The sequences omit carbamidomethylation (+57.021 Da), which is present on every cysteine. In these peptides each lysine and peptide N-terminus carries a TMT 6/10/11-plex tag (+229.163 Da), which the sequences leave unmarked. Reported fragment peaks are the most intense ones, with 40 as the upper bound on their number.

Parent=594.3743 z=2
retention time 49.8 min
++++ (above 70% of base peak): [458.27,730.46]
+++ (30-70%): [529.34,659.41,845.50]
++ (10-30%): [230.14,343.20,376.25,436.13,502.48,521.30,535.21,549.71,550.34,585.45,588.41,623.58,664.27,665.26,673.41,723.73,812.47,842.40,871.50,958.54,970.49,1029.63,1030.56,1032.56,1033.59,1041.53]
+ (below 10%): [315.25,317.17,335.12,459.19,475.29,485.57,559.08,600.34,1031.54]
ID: IDAPSVK
Posterior probability: 0.98
Modified residues: only the fixed ones; Formula: C48[13C]8H96N10[15N]2O15; Theoretical neutral mass: 1186.7327 Da; Precursor error: +1.1 ppm; Matched intensity: 47%; Bond coverage: 5 of 6; From protein: Xaa-Pro aminopeptidase 1 (XPNPEP1, Q9NQW7); Species: Homo sapiens; Neutral mass: 1186.734 Da
Peak annotations: 315.25 = a1, 343.20 = b1, 376.25 = y1, 458.27 = b2, 459.19 = b2 isotope, 475.29 = y2, 529.34 = b3, 585.45 = precursor-H2O++, 659.41 = y4, 730.46 = y5, 812.47 = b6, 845.50 = y6

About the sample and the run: Organism(s): Homo sapiens. The sample: run type: fraction series; strain: Jurkat; material: cells; health: T-cell acute lymphoblastic leukemia cell line; time: 4 hours; tmt channels: vehicle (DMSO) x3, ALV1 1 µM, ALV2 1 µM; fraction: 1. Digestion protease: trypsin. Which instrument and fragmentation? Orbitrap Fusion Lumos and CID. Fragment tolerance: 0.5 m/z.